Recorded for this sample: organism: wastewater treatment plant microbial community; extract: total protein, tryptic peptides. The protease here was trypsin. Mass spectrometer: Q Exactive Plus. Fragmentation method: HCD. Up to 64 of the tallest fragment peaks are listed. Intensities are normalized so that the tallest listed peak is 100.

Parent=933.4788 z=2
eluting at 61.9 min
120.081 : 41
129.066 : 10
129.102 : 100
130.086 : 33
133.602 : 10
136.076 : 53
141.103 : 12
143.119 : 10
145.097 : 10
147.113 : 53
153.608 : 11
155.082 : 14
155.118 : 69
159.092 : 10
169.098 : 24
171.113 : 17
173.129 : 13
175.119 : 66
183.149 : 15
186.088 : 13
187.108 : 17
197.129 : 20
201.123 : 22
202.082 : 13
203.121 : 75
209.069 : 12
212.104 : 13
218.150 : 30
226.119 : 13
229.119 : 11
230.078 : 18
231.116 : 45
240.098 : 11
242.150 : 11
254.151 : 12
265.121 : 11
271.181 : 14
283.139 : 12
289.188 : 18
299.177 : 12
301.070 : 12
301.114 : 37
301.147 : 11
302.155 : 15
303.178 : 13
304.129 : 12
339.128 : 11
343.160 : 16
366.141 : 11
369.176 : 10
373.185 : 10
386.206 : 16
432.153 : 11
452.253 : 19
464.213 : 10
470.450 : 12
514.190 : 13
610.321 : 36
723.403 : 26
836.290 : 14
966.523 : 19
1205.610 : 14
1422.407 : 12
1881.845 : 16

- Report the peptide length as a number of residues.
  It contains 18 residues.

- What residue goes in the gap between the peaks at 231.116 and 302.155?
  The interval measures 71.039 and matches alanine (A), residue mass 71.037.

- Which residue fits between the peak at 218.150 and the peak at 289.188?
  Difference 71.038, in line with alanine (A) (residue mass 71.037).

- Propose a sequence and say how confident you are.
  1. VMANDIQQGSVIGTYAAK, probability 99%

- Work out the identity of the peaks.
  129.10 y1-18 | 130.09 y1-17 | 136.08 imm. Y | 147.11 y1 | 201.12 y2-17 | 203.12 a2 | 218.15 y2 | 231.12 b2 | 289.19 y3 | 301.11 internal AND | 302.16 b3 | 343.16 internal NDI | 432.15 internal MAND | 452.25 y4 | 514.19 b5-17 | 610.32 y6 | 723.40 y7 | 966.52 y10 | 1205.61 y12-17

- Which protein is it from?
  Leucine-, isoleucine-, valine-, threonine-, and alanine-binding protein (ACCUM_0680, A0A5S4ETG5, Candidatus Accumulibacter), residues 169 to 186.